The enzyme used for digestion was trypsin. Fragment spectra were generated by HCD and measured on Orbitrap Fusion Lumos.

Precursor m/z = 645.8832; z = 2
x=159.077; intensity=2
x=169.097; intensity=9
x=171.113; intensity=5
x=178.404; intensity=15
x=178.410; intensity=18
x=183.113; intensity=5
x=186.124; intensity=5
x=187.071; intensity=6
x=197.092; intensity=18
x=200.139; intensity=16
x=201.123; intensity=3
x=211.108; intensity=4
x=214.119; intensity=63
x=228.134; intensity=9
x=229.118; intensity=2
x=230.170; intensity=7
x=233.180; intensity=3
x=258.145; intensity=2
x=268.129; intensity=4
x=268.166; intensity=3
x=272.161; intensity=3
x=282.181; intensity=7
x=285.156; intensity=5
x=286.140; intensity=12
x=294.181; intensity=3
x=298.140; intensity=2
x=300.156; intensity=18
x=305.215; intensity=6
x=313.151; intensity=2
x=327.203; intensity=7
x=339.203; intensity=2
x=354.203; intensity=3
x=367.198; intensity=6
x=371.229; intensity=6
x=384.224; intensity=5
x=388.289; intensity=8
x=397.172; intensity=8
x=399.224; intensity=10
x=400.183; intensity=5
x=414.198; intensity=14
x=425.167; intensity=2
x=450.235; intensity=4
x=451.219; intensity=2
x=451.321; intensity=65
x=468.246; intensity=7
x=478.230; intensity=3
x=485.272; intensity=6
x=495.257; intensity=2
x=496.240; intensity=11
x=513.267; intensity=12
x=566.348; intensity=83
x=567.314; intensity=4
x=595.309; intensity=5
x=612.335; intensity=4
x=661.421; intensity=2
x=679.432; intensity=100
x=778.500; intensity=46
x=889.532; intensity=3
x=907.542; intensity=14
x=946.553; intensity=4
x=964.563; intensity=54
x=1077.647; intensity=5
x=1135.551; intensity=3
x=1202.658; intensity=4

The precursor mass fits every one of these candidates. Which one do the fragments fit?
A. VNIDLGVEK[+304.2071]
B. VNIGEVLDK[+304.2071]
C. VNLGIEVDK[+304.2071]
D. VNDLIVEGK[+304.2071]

Option: B; peptide: VNIGEVLDK[+304.2071].

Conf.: high
Assigned peaks:
159.077  GE-CO internal
171.113  IG internal
186.124  a2
187.071  GE internal
197.092  b2-NH3
200.139  NI-CO internal
201.123  EV-CO internal
211.108  EV-H2O internal
214.119  b2
228.134  NI internal
229.118  EV internal
268.129  GEV-H2O internal
285.156  NIG internal
286.140  GEV internal
300.156  IGE internal
305.215  tag ion
327.203  b3
367.198  b4-NH3
384.224  b4
399.224  IGEV internal
414.198  NIGE internal
451.321  y1
485.272  a5
495.257  b5-H2O
496.240  b5-NH3
513.267  b5
566.348  y2
595.309  b6-NH3
612.335  b6
661.421  y3-H2O
679.432  y3
778.500  y4
889.532  y5-H2O
907.542  y5
946.553  y6-H2O
964.563  y6
1077.647  y7